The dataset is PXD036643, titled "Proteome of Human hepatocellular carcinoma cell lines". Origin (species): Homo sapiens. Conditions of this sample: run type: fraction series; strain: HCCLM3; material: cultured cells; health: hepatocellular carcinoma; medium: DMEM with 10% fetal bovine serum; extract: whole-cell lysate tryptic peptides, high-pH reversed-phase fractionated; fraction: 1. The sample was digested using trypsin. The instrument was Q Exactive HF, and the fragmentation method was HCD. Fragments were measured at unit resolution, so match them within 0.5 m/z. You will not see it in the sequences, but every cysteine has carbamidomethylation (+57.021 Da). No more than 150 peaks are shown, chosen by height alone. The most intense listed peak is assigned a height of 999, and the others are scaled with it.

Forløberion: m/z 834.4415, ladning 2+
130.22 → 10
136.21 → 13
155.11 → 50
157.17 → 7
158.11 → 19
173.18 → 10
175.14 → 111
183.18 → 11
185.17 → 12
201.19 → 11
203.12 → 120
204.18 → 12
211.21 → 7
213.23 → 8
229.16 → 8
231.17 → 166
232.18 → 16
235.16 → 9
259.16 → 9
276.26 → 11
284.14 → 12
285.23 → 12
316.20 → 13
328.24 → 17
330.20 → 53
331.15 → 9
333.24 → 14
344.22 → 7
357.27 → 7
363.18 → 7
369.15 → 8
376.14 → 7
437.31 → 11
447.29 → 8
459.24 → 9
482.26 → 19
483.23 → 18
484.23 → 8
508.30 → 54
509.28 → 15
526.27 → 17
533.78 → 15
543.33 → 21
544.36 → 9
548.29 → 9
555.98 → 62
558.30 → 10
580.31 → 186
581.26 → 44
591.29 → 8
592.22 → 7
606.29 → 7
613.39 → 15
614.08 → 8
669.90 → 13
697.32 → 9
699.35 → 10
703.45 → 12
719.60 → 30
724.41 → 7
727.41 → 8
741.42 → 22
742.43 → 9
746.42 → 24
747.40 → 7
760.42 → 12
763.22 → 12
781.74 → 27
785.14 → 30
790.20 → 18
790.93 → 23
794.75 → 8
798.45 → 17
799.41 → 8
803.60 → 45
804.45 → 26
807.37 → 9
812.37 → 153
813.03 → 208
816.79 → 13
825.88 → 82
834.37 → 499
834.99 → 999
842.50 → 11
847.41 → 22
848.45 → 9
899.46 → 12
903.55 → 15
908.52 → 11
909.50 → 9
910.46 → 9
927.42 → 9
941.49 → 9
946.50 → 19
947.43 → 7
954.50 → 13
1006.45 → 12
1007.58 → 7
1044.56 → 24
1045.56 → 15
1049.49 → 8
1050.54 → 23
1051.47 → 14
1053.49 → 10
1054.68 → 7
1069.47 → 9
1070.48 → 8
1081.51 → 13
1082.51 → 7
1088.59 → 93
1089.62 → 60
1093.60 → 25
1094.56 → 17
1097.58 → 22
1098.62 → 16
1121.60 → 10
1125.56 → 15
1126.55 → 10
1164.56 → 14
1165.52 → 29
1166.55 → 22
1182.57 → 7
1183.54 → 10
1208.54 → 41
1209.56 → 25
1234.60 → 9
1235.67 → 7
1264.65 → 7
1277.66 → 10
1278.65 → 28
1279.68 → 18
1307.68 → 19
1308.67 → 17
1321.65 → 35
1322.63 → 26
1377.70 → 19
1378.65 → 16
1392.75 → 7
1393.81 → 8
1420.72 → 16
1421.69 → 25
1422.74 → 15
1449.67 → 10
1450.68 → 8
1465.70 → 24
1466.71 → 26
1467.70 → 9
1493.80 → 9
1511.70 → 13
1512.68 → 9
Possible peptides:
  VMVLDFVTPTPLGTR with a sodium ion in place of a proton (+21.982 Da); the site is not settled | highly likely
Neutral mass: 1666.868 Da
Marked peaks: 157.17 is y1-H2O, 158.11 is y1-NH3, 175.14 is y1, 203.12 is a2, 231.17 is b2, 259.16 is y2-NH3, 276.26 is y2, 316.20 is y3-NH3, 330.20 is b3, 333.24 is y3, 526.27 is y5-NH3, 543.33 is y5, 544.36 is y5+i, 580.31 is b5, 581.26 is b5+i, 699.35 is a6, 719.60 is y13^2, 724.41 is y7-NH3, 727.41 is b6, 741.42 is y7, 742.43 is y7+i, 785.14 is y14^2, 798.45 is a7, 825.88 is precursor-H2O^2, 842.50 is y8, 899.46 is a8, 927.42 is b8, 941.49 is y9, 1006.45 is b9-H2O, 1007.58 is b9-H2O+i, 1088.59 is y10, 1089.62 is y10+i, 1097.58 is a10, 1125.56 is b10, 1126.55 is b10+i, 1208.54 is y11-NH3, 1209.56 is y11-NH3+i, 1307.68 is a12, 1321.65 is y12-NH3, 1322.63 is y12-NH3+i, 1392.75 is b13, 1393.81 is b13+i, 1420.72 is y13-NH3, 1493.80 is b14